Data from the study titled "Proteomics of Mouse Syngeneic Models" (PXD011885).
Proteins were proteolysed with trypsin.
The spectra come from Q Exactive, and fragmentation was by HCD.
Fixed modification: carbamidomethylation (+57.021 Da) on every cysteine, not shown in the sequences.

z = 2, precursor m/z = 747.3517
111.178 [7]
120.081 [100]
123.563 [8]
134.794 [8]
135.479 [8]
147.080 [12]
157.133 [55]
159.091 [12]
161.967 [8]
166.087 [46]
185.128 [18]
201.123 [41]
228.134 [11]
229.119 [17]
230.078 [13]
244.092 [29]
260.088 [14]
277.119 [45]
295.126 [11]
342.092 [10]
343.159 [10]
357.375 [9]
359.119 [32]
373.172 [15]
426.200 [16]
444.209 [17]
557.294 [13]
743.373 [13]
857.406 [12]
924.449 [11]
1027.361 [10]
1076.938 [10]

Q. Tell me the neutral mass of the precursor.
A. Result 1492.689 Da; calc: (m/z − 1.00728) × 2.

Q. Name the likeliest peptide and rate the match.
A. {"ALSGDIWNIDNEF": 0.99}

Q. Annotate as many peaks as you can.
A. [(120.08, "imm F"), (157.13, "a(2)"), (159.09, "imm W"), (166.09, "y(1)"), (185.13, "b(2)"), (201.12, "int. LS"), (228.13, "int. NI"), (229.12, "int. DI"), (230.08, "int. DN"), (244.09, "int. NE"), (260.09, "int. SGD"), (277.12, "y(2)-H2O"), (295.13, "y(2)"), (343.16, "int. NID"), (359.12, "int. DNE"), (373.17, "int. LSGD"), (426.20, "b(5)-H2O"), (444.21, "b(5)"), (557.29, "b(6)"), (743.37, "b(7)"), (857.41, "b(8)")]

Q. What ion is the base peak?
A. The m/z 120.081 peak is imm F, meaning the immonium ion of phenylalanine.